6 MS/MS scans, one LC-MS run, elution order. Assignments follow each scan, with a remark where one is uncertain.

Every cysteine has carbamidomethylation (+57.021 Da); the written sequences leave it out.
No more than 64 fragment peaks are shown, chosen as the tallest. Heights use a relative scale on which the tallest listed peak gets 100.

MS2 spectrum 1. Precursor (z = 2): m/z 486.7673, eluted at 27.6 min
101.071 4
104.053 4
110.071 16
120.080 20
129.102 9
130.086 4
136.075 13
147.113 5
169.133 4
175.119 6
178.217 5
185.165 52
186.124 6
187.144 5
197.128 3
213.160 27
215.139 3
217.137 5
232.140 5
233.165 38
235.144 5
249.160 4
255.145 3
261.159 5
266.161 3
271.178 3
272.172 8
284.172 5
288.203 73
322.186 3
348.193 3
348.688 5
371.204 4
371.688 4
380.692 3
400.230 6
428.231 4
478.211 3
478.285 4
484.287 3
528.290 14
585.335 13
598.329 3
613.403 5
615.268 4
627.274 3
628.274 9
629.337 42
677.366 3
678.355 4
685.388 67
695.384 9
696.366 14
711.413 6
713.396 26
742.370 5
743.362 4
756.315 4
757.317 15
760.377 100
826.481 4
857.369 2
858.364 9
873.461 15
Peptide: VLMTQQPR (confident, 99%)
Fragment matches: 101.071: Imm-Q | 104.053: Imm-M | 175.119: y1 | 185.165: a2 | 213.160: b2 | 255.145: y2-17 | 272.172: y2 | 371.688: y6-18^2 | 380.692: y6^2 | 400.230: y3 | 428.231: y7-18^2 | 528.290: y4 | 629.337: y5 | 742.370: y6-18 | 760.377: y6 | 873.461: y7

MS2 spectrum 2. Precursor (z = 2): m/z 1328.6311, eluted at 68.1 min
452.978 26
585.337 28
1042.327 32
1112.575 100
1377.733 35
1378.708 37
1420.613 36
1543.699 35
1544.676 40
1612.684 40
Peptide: STVCGPESFTPDHKPLMGEAPELR with an M+1 precursor (possible, 60%); alternatively other (possible, 40%)
Fragment matches: 585.337: y5 | 1112.575: y10 | 1377.733: y12 | 1543.699: b14

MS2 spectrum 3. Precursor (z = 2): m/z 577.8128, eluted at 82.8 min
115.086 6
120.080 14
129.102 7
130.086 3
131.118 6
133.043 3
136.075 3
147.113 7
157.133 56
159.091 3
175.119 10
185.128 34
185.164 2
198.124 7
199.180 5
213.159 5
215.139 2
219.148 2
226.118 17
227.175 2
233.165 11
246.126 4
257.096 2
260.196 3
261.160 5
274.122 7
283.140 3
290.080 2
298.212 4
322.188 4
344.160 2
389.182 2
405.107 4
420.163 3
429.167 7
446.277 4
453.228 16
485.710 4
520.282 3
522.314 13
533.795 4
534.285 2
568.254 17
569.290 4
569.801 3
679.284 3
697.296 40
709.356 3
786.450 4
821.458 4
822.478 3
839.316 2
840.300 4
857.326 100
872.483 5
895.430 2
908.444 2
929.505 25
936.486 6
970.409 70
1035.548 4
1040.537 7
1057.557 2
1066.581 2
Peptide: PQGPSLEWLK (confident, 99%)
Fragment matches: 129.102: y1-18 | 130.086: y1-17 | 147.113: y1 | 159.091: Imm-W | 198.124: a2 | 226.118: b2 | 260.196: y2 | 283.140: b3 | 446.277: y3 | 520.282: y9-18^2 | 709.356: b7 | 872.483: y7 | 895.430: b8 | 929.505: y8 | 1040.537: y9-17 | 1057.557: y9

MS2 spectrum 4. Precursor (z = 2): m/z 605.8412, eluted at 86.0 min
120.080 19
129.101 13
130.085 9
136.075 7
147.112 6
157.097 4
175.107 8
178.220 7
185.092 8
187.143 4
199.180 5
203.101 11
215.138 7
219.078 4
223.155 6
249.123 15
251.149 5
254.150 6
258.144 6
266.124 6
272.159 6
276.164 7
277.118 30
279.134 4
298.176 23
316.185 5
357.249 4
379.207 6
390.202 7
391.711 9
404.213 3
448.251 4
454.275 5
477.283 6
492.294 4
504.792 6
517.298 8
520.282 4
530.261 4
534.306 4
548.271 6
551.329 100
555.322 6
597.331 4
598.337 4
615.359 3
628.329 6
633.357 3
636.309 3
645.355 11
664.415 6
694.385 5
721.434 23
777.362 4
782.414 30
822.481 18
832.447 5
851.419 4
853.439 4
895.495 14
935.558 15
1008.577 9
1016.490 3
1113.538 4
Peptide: TTLIHQLQEK (confident, 99%)
Fragment matches: 129.101: y1-18 | 130.085: y1-17 | 147.112: y1 | 175.107: a2 | 185.092: b2-18 | 203.101: b2 | 258.144: y2-18 | 298.176: b3-18 | 316.185: b3 | 379.207: internal IHQ | 391.711: y6^2 | 404.213: y3 | 448.251: y7^2 | 492.294: internal LIHQ | 504.792: y8^2 | 517.298: y4 | 555.322: y9^2 | 597.331: precursor-17^2 | 628.329: y5-17 | 645.355: y5 | 694.385: b6 | 782.414: y6 | 895.495: y7 | 1008.577: y8

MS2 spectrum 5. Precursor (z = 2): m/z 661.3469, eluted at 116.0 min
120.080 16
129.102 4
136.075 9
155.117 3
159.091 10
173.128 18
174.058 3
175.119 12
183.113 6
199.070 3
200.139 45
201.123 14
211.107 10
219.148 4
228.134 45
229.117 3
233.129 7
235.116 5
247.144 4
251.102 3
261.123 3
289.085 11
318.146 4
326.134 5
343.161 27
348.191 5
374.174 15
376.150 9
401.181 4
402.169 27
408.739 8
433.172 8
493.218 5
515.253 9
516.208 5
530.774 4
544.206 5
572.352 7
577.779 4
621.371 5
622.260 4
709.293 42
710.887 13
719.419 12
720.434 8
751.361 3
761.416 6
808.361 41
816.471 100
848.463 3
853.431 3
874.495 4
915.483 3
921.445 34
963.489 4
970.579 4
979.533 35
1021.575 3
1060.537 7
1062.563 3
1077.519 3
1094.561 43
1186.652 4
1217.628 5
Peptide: no confident match

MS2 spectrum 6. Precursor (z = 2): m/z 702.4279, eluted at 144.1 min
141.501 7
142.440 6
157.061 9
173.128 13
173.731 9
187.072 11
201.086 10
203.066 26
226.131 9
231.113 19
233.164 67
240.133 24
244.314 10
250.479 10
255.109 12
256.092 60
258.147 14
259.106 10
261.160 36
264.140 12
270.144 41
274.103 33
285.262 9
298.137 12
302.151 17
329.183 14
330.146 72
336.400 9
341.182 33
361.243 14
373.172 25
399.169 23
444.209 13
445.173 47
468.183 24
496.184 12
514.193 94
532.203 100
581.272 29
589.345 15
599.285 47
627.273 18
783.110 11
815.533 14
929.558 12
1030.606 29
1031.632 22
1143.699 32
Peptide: FLLTNLLLDTLK (likely, 80%); alternatively other (unlikely, 20%)
Fragment matches: 233.164: a2 | 261.160: b2 | 361.243: y3 | 589.345: b5 | 815.533: y7 | 929.558: y8 | 1030.606: y9 | 1143.699: y10

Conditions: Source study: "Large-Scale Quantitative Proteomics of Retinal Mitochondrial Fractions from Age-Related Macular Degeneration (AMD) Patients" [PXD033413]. The sample analysed here came from Homo sapiens. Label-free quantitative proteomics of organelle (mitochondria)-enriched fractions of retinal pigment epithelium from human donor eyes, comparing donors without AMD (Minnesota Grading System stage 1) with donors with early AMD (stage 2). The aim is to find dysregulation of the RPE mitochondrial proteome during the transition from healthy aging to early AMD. Sample conditions: material: retinal pigment epithelium, organelle-enriched fraction; clinical group: early AMD (Minnesota Grading System stage 2). Peptides were produced with trypsin as the protease. These spectra were measured on Orbitrap Fusion Lumos.